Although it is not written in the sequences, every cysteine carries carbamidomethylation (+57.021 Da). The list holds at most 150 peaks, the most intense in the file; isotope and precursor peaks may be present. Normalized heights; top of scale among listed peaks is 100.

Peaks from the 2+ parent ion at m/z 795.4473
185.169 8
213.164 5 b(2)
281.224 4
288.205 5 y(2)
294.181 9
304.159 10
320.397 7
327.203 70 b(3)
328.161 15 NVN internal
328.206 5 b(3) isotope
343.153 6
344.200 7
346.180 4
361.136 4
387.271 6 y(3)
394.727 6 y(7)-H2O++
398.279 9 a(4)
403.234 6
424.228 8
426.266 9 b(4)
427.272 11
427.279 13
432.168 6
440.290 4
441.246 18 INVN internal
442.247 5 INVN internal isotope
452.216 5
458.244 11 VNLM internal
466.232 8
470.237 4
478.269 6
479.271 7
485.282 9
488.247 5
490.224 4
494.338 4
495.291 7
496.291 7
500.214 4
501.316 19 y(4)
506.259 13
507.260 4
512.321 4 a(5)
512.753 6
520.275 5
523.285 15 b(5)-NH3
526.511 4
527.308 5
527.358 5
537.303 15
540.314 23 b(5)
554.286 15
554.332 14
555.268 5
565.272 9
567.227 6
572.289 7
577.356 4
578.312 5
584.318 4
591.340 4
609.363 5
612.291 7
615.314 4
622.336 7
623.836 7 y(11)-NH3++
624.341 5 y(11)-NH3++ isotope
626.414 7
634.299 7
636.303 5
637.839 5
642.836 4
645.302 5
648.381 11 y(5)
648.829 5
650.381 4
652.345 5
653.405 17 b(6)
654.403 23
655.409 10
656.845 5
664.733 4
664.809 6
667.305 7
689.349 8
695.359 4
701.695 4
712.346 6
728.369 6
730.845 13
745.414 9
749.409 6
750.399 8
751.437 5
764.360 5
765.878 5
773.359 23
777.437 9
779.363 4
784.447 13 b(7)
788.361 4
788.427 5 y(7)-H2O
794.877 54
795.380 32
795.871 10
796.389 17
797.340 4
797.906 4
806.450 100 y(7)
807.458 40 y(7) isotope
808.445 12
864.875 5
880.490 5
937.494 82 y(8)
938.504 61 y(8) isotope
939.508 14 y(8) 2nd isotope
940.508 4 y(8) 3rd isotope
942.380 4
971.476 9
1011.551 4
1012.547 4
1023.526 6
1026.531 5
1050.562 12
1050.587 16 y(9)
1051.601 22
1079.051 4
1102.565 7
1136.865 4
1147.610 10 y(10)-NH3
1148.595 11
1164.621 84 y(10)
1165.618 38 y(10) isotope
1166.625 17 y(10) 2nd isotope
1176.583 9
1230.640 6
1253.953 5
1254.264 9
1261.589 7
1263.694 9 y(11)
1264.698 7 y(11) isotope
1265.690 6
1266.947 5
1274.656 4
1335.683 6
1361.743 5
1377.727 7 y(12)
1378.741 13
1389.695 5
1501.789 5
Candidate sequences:
- VINVNLMGTFNVIR [99%]
PTMs: none
Formula: C71H120N20O19S
Calculated mass: 1588.8759 Da
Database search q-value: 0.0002
Measured neutral mass: 1588.880 Da

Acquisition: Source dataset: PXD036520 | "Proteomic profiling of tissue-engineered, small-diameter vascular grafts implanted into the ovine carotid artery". The material is from Ovis aries. Digestion of the proteins employed trypsin. Spectrometer: timsTOF Pro.